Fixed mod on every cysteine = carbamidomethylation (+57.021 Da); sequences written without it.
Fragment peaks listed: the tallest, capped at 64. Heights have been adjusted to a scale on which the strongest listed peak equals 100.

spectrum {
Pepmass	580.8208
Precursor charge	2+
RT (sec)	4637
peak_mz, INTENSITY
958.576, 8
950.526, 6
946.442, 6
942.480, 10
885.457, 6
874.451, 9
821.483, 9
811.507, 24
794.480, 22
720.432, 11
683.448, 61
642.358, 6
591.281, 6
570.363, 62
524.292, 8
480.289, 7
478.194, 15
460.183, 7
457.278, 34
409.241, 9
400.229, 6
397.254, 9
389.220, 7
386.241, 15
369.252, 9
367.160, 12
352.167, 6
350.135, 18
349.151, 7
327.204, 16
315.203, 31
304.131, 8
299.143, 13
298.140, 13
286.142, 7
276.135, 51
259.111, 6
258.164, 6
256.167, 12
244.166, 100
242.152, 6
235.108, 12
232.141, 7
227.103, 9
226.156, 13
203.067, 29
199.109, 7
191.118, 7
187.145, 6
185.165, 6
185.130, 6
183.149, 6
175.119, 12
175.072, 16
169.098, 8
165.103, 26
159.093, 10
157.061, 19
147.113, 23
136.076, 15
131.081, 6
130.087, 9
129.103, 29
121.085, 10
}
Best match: SDFQIIAAAPK, 99%
Elemental formula: C53H85N13O16 | Calculated mass: 1159.6237 Da | Precursor mass error: +2.9 ppm | Matched intensity: 60% | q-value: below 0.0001 | From protein: Vitellogenin domain-containing protein (101743290, A0A8R2M810) | Position in protein: 279-289 | Organism: Bombyx mori | Observed mass: 1159.627 Da | Order taken from the database: S1-D2
Fragment ions:
147.113 y1
244.166 y2
315.203 y3
386.241 y4
457.278 y5
570.363 y6
683.448 y7
811.507 y8
958.576 y9
203.067 b2
350.135 b3
478.194 b4
591.281 b5
129.103 y1-H2O
130.087 y1-NH3
226.156 y2-H2O
794.480 y8-NH3
460.183 b4-H2O
175.072 a2
169.098 int(AP)
185.130 int(IA)
242.152 int(QI)
256.167 int(IAA)
327.204 int(IAAA)
369.252 int(IIAA)
389.220 int(FQI)
Probably mixed in: AFGGWIEPQR, 2+, precursor 580.79. Ions: y1 175.119, b3 276.135, y3 400.229, y5 642.358, y7 885.457, y8 942.480

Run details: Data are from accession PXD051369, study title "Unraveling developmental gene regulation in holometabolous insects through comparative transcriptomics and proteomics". The biological material was derived from Bombyx mori. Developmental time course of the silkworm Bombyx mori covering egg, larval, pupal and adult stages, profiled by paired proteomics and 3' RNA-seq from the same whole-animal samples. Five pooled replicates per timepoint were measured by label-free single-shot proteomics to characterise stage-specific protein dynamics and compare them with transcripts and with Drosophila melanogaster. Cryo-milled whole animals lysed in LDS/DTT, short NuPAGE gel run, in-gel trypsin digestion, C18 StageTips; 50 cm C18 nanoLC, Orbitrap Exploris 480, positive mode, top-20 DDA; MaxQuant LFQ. Sample conditions: material: whole animal; time: pupa, day 3 post-pupation; stage: pupa. The sample was digested using trypsin. For these measurements the instrument was Orbitrap Exploris 480 and fragmentation was done by HCD.